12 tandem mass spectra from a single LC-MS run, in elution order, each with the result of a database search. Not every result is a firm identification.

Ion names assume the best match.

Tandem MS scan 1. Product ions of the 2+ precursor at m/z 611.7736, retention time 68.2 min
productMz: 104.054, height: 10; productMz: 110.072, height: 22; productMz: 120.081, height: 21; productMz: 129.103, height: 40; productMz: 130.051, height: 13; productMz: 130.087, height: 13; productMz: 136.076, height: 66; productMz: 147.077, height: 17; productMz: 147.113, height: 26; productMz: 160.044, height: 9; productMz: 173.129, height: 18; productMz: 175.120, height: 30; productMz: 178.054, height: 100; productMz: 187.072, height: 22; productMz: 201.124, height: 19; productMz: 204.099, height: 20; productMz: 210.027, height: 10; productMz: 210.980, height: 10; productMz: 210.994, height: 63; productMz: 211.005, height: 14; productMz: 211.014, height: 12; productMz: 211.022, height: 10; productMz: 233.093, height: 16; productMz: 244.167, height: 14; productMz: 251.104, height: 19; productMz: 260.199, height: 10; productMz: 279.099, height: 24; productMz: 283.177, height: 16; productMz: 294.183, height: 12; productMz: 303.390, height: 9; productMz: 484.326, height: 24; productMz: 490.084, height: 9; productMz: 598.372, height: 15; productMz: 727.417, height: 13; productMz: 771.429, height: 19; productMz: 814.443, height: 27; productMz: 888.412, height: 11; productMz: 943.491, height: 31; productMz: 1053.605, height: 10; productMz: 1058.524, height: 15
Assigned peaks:
y1 +Q: 147.077
y2 +G: 204.099
b8: 888.412
y1-NH3: 130.051
y2-NH3: 187.072
M immonium: 104.054
H immonium: 110.072
Y immonium: 136.076
Top candidate: ITHC[+57.0215]GVYGMGQ
Reliability: medium, 70%
Close rivals: none

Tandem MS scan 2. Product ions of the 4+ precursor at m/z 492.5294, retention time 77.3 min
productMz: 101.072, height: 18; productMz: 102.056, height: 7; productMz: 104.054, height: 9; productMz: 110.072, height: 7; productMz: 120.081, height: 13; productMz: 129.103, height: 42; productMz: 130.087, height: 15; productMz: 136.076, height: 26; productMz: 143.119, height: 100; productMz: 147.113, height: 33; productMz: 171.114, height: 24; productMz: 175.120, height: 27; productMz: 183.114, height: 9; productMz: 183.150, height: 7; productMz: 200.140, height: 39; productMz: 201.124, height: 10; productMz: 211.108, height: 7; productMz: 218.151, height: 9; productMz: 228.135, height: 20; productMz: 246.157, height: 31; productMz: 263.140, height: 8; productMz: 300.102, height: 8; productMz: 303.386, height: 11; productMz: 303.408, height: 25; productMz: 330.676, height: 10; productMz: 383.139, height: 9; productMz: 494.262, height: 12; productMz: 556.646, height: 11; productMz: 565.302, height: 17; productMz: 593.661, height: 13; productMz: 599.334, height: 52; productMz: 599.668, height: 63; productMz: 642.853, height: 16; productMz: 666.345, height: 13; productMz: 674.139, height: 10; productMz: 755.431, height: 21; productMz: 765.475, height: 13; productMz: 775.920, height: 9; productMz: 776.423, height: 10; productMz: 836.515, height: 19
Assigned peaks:
y1 +R: 175.120
y2 +A: 246.157
y5²⁺ +REE: 330.676
y11²⁺: 642.853
y14³⁺ +QVR: 556.646
y15³⁺ +Q: 599.334
b2 +AV: 171.114
a2: 143.119
Q immonium: 101.072
E immonium: 102.056
y15³⁺ 13C: 599.668
Top candidate: AVQQVRPILSVDREEAR selected as M+1
Reliability: medium, 80%
Close rivals: none

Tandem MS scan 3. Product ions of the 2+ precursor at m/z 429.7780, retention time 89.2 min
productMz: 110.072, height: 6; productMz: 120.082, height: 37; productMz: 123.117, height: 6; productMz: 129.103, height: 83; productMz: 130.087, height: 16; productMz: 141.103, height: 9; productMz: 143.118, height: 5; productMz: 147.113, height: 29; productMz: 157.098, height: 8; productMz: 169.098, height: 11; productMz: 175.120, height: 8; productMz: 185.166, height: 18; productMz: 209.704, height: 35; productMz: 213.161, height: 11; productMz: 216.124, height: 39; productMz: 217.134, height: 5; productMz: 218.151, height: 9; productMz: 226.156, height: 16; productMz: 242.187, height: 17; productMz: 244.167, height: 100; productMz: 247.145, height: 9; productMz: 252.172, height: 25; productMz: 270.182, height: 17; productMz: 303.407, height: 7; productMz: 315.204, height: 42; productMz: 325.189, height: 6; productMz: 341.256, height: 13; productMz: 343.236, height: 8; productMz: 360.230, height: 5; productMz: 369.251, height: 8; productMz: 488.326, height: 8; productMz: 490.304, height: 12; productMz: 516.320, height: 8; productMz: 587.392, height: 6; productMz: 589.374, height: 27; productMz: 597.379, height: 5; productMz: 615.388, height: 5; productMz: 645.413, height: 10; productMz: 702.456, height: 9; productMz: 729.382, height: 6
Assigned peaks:
y1 +K: 147.113
y2 +P: 244.167
y3 +V: 343.236
y4 +F: 490.304
y5 +V: 589.374
y6 +I: 702.456
b1 +[+27.9949]-K: 157.098
b2 +I: 270.182
b3 +V: 369.251
b4 +F: 516.320
b5 +V: 615.388
y1-NH3: 130.087
y2-H2O: 226.156
b2-H2O: 252.172
b5-H2O: 597.379
a1: 129.103
a2: 242.187
a3: 341.256
a4: 488.326
a5: 587.392
internal IV-CO: 185.166
internal IV: 213.161
internal VF: 247.145
internal IVF: 360.230
F immonium: 120.082
Top candidate: [+27.9949]-KIVFVPK
Reliability: fairly high, 90%
Close rivals: none

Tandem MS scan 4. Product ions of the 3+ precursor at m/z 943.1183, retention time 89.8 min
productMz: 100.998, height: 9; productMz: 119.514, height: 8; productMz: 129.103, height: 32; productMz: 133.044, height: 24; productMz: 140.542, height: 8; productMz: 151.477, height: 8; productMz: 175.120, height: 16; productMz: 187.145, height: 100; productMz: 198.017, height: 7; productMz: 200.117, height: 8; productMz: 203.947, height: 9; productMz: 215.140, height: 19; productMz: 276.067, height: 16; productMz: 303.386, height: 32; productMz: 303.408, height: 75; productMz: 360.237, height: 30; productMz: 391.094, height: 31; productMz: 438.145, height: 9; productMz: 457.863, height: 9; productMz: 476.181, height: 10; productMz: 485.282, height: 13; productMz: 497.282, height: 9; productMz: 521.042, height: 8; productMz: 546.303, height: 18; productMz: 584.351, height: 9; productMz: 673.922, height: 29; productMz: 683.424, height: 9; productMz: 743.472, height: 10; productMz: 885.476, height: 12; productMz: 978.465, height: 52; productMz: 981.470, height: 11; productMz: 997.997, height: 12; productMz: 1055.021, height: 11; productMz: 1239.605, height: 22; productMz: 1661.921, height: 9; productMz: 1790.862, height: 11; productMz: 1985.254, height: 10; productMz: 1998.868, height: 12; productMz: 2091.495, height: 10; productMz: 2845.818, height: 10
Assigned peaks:
y1 +R: 175.120
y3 +GK: 360.237
y5 +AD: 546.303
y9: 978.465
y19²⁺: 997.997
y20²⁺ +N: 1055.021
b2 +TI: 215.140
a2: 187.145
internal C[+57.0215]DD: 391.094
C(cam) immonium: 133.044
Top candidate: TIC[+57.0215]DDINTNALDTSSVKPGYDADGKR selected as M+1
Reliability: fairly high, 90%
Close rivals: none

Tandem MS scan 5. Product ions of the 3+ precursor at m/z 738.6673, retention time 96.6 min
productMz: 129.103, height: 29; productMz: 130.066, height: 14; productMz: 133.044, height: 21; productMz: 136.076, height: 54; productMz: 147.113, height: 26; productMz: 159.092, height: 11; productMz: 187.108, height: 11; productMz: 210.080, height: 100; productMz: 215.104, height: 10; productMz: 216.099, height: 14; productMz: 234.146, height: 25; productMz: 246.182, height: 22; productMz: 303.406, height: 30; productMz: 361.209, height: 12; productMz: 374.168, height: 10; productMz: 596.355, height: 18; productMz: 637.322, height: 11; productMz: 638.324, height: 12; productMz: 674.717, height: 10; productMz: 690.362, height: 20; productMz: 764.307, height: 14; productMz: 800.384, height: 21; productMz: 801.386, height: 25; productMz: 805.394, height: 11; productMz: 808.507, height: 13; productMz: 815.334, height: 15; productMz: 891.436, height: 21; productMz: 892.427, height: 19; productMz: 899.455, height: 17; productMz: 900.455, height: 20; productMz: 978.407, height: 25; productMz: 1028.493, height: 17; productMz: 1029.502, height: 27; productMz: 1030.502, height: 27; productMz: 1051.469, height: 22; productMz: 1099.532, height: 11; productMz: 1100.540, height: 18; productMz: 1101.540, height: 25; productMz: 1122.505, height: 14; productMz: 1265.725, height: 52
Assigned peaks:
y1 +K: 147.113
y2 +S: 234.146
y6: 690.362
y8 +SN: 891.436
y9 +C[+57.0215]: 1051.469
y10 +A: 1122.505
b2 +VD: 215.104
b8: 815.334
b9 +Y: 978.407
y1-H2O: 129.103
a2: 187.108
C(cam) immonium: 133.044
Y immonium: 136.076
W immonium: 159.092
Top candidate: VDPTNC[+57.0215]AGYLAC[+57.0215]SNGNWVSK selected as M+1
Reliability: fairly high, 90%
Close rivals: none

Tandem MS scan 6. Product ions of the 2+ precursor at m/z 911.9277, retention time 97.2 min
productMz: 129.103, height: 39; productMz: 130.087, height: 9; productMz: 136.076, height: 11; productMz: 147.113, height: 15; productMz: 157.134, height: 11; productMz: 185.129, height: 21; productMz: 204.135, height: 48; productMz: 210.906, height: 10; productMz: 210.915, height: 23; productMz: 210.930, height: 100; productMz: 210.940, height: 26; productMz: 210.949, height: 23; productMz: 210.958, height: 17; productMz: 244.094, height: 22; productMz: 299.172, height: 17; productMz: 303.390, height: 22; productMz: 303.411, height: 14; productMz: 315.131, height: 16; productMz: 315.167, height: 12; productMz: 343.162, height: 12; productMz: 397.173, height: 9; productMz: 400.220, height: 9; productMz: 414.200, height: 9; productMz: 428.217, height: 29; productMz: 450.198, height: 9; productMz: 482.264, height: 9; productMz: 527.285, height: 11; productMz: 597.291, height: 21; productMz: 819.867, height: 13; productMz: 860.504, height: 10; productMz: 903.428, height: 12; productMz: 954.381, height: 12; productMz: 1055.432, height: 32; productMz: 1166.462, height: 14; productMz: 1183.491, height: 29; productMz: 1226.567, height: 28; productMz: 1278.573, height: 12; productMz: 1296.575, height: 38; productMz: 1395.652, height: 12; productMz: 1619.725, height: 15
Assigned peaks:
y1 +K: 147.113
y2 +G: 204.135
y5 +YTE: 597.291
y8 +GYD[+21.9819]: 954.381
y9 +T: 1055.432
y10 +Q: 1183.491
y11 +L: 1296.575
y12 +V: 1395.652
y14²⁺ +NE: 819.867
b2 +IA: 185.129
b3 +N: 299.172
b4 +E: 428.217
b5 +V: 527.285
b11: 1226.567
b14 +YTE: 1619.725
y1-H2O: 129.103
y1-NH3: 130.087
y3-H2O: 315.167
y10-NH3: 1166.462
y11-H2O: 1278.573
a2: 157.134
a4: 400.220
internal NE: 244.094
internal ANE: 315.131
internal NEV: 343.162
internal ANEV: 414.200
internal QTGY: 450.198
Y immonium: 136.076
Top candidate: IANEVLQTGYDYTEGK and a sodium ion in place of a proton (+21.982 Da), position not fixed by the fragments
Reliability: fairly high, 90%
Close rivals: none

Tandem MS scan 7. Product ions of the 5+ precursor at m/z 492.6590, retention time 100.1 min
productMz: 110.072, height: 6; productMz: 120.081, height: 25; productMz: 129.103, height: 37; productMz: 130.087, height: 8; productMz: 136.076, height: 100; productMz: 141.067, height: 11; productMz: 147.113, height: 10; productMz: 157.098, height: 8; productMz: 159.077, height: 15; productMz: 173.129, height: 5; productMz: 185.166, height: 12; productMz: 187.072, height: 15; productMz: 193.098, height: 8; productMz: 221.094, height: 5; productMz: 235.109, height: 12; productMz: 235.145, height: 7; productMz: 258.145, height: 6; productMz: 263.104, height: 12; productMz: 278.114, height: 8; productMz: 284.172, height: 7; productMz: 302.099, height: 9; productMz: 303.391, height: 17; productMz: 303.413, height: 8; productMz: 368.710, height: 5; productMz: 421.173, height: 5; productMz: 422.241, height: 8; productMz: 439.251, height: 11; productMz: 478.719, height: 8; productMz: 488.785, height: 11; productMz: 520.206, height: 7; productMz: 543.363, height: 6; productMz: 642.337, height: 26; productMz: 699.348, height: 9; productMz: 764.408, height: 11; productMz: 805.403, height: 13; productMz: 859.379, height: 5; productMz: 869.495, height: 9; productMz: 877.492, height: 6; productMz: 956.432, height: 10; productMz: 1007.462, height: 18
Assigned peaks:
y1 +K: 147.113
y2 +H: 284.172
y5 +PNF: 642.337
y6 +Y: 805.403
y8 +SD: 1007.462
b7: 764.408
b8 +L: 877.492
b8²⁺: 439.251
b9²⁺ +V: 488.785
y1-H2O: 129.103
y1-NH3: 130.087
internal GV: 157.098
internal GY-CO: 193.098
internal GY: 221.094
internal GYG: 278.114
H immonium: 110.072
F immonium: 120.081
Y immonium: 136.076
Top candidate: KNLDHGVLVVGYGVSDYPNFHK selected as M+1
Reliability: fairly high, 90%
Close rivals: none

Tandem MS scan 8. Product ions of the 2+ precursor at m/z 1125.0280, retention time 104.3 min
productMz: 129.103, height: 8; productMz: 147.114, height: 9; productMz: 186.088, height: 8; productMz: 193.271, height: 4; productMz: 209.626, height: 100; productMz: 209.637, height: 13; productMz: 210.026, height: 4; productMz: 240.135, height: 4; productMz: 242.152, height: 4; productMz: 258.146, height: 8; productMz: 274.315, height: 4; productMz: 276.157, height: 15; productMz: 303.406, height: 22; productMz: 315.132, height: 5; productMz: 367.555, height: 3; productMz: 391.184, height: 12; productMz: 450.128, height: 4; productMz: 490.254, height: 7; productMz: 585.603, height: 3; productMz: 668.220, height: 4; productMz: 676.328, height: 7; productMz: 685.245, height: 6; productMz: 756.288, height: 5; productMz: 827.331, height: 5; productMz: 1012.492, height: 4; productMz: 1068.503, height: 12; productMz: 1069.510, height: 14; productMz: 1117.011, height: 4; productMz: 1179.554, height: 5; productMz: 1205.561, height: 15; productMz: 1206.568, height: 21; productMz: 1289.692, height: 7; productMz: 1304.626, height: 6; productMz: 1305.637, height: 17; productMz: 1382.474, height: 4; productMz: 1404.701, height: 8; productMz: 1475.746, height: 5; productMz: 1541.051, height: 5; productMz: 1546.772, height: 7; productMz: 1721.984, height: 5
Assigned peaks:
y1 +K: 147.114
y2 +E: 276.157
y3 +D: 391.184
y4 +V: 490.254
y5 +W: 676.328
y9: 1068.503
y10 +H: 1205.561
y11 +V: 1304.626
b2 +NA: 186.088
b12: 1179.554
y1-H2O: 129.103
y2-H2O: 258.146
b7-NH3: 685.245
b8-NH3: 756.288
internal AAV: 242.152
internal NEA: 315.132
y9 13C: 1069.510
y10 13C: 1206.568
y11 13C: 1305.637
Top candidate: NAGTDNEAAVVHGSFTWVDEK selected as M+2
Reliability: fairly high, 90%
Close rivals: none

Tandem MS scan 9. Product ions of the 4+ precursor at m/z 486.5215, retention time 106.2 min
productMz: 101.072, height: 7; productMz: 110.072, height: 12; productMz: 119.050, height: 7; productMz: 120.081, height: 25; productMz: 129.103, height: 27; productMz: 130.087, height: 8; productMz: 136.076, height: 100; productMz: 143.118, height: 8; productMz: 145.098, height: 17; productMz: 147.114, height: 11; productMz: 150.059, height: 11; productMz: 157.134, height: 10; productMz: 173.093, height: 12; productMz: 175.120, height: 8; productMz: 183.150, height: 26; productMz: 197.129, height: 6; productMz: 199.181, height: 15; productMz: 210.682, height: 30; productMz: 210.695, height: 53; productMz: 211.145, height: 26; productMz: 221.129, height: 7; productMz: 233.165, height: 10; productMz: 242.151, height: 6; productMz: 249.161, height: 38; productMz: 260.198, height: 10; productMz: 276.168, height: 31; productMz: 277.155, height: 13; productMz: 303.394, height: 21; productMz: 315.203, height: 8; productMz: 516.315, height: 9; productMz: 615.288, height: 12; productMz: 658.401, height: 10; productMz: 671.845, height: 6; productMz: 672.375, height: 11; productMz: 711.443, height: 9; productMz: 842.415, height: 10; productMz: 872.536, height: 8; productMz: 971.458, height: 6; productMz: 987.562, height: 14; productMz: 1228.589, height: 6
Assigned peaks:
y1 +R: 175.120
y2 +T: 276.168
y5 +SHD: 615.288
y7 +NL: 842.415
y8 +E: 971.458
y10 +EK: 1228.589
b2 +YL: 277.155
a2: 249.161
H immonium: 110.072
Y immonium: 136.076
Top candidate: YLLPLIEKENLSHDTR selected as M+2
Reliability: fairly high, 90%
Close rivals: none

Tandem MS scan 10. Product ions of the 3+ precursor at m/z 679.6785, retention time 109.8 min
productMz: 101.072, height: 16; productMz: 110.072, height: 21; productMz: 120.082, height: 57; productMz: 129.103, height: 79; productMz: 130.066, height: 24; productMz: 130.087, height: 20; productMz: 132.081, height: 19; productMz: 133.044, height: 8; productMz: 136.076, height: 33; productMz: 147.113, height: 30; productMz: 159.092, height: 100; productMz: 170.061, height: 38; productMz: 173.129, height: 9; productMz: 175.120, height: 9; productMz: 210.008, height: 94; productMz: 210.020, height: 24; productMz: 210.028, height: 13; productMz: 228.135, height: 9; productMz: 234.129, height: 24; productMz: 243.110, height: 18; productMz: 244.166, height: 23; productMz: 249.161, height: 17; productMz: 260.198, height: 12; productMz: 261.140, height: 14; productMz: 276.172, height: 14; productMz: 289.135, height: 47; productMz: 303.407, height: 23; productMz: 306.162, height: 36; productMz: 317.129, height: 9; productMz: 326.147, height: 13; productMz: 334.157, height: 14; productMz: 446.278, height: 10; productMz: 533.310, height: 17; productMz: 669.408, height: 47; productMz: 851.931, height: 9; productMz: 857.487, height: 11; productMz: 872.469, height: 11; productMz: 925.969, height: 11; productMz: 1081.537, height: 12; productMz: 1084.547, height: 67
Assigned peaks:
y1 +K: 147.113
y2 +L: 260.198
y3 +W: 446.278
y4 +S: 533.310
y7 +TTH: 872.469
y9 +PD: 1084.547
y14²⁺: 851.931
b2 +WF: 334.157
y1-H2O: 129.103
y1-NH3: 130.087
a2: 306.162
internal THS: 326.147
Q immonium: 101.072
H immonium: 110.072
F immonium: 120.082
W immonium: 159.092
Top candidate: WFNQTFKPDTTHSWLK selected as M+1
Reliability: fairly high, 90%
Close rivals: none

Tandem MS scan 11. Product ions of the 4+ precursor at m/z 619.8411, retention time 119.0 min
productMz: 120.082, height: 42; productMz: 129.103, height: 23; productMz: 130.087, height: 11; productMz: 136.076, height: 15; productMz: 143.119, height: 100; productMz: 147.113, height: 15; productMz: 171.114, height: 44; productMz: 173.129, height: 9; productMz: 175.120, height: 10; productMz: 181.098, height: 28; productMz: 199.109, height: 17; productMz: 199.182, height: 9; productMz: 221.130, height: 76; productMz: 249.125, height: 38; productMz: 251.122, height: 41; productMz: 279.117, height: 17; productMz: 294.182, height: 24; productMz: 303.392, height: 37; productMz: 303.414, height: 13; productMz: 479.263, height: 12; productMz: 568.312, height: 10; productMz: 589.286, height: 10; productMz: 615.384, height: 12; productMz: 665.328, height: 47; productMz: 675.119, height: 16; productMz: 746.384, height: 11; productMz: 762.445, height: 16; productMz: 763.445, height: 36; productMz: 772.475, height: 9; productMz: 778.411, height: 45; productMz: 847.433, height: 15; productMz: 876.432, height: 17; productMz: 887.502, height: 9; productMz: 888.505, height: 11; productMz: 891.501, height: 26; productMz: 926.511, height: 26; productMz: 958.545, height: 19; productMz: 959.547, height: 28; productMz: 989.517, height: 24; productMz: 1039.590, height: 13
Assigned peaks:
y1 +K: 147.113
y2 +F: 294.182
y5 +GAG: 479.263
y7 +GE: 665.328
y8 +I: 778.411
y9 +L: 891.501
b2 +GI: 171.114
y1-H2O: 129.103
y1-NH3: 130.087
a2: 143.119
internal PKENV: 568.312
F immonium: 120.082
Top candidate: GITFEDVRVPKENVLIGEGAGFK selected as M+1
Reliability: fairly high, 90%
Close rivals: none

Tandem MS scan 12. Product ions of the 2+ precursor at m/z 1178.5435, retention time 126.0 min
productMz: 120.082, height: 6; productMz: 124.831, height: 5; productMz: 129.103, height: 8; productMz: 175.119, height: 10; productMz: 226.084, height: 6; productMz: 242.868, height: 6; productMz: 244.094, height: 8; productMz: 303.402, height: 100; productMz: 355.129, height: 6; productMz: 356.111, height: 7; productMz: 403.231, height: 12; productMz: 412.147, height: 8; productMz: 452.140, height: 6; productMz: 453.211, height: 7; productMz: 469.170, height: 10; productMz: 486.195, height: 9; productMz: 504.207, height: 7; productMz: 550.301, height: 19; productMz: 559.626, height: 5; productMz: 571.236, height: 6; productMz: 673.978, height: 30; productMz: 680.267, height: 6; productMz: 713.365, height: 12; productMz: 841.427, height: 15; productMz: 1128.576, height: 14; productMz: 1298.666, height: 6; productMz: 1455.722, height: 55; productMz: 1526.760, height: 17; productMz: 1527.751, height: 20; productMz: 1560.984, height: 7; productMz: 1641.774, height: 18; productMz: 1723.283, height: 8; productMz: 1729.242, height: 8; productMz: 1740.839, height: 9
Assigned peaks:
y1 +R: 175.119
y3 +LD: 403.231
y4 +F: 550.301
y5 +Y: 713.365
y6 +Q: 841.427
y9 +SSI: 1128.576
y12 +PTE: 1455.722
y13 +A: 1526.760
y14 +D: 1641.774
y15 +V: 1740.839
b2 +EN: 244.094
b2-H2O: 226.084
b3-H2O: 355.129
b3-NH3: 356.111
b4-H2O: 412.147
b5-H2O: 469.170
F immonium: 120.082
y13 13C: 1527.751
Top candidate: ENEGGQVDAPTESSIQYFLDR selected as M+1
Reliability: fairly high, 90%
Close rivals: ENEGGQ[+0.9840]VDAPTESSIQYFLDR, very low, 5%

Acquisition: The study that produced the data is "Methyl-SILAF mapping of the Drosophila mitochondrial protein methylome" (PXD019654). The sample comes from Drosophila melanogaster. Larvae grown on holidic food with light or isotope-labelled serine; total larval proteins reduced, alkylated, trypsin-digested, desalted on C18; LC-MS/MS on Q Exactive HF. Peptides were generated by digestion with trypsin. Dissociation method: HCD.